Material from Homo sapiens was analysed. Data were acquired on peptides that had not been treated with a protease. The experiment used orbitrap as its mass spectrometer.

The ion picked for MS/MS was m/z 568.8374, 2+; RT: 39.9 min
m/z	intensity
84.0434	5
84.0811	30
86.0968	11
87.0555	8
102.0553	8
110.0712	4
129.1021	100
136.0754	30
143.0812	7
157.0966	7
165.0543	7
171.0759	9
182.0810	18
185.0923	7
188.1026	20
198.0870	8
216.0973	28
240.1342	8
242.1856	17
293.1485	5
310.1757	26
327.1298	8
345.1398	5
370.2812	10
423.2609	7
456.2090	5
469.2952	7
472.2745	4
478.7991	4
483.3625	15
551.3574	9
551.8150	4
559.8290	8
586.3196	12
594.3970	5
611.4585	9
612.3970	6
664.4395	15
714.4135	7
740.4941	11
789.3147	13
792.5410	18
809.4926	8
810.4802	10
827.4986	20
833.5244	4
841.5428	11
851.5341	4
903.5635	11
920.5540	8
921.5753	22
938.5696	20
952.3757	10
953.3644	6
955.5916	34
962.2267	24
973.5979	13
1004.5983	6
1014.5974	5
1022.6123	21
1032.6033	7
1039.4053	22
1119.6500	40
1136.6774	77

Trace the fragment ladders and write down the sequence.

Converting the precursor at m/z 568.8374 (2+) to neutral mass gives 1135.660 Da.

y series from the C-terminal end, starting value H2O + H+ (19.018):
y1 182.0810: +163.0632 = Y
y2 310.1757: +128.0947 = K
y3 423.2609: +113.0852 = L/I
y4 551.3574: +128.0965 = K
y5 664.4395: +113.0821 = L/I
y6 792.5410: +128.1015 = K
y7 921.5753: +129.0343 = E
MH+ exceeds the last y ion by 215.09, corresponding to a gap, perhaps N + T, or Q + S

The b series goes from the N-terminus, and its starting value is a proton (1.007):
b2 216.0973: +215.0900 = a gap, perhaps N + T, or Q + S
b3 345.1398: +129.0425 = E
b5 586.3196: +241.1798 = a gap, perhaps K + L/I
b6 714.4135: +128.0939 = K
b7 827.4986: +113.0851 = L/I
b8 955.5916: +128.0930 = K
Subtracting water and the last b ion from MH+: 163.07 = Y

That gives <gap 215.0900>EKLKLKY; these steps do not settle the rest. Each L may be isoleucine.

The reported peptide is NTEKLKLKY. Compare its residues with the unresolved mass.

NT weighs 215.091, for the gap of 215.0900.
Whole peptide: calculated 1135.660 Da, measured 1135.660.

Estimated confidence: 99%
Peak labels:
y1: 182.0810
y2: 310.1757
y3: 423.2609
y4: 551.3574
y5: 664.4395
y6: 792.5410
y7: 921.5753
b2: 216.0973
b3: 345.1398
b5: 586.3196
b6: 714.4135
b7: 827.4986
b8: 955.5916
y2-NH3: 293.1485
y7-H2O: 903.5635
b2-H2O: 198.0870
b3-H2O: 327.1298
b4-NH3: 456.2090
b7-H2O: 809.4926
b8-NH3: 938.5696
b8-H2O^2+: 469.2952
a1: 87.0555
a2: 188.1026
prec-H2O^2+: 559.8290
int(KL): 242.1856
int(KLK): 370.2812
int(TEKL): 472.2745
int(KLKL): 483.3625
immonium E-H2O: 84.0434
immonium K-NH3: 84.0811
immonium L/I: 86.0968
immonium E: 102.0553
immonium Y: 136.0754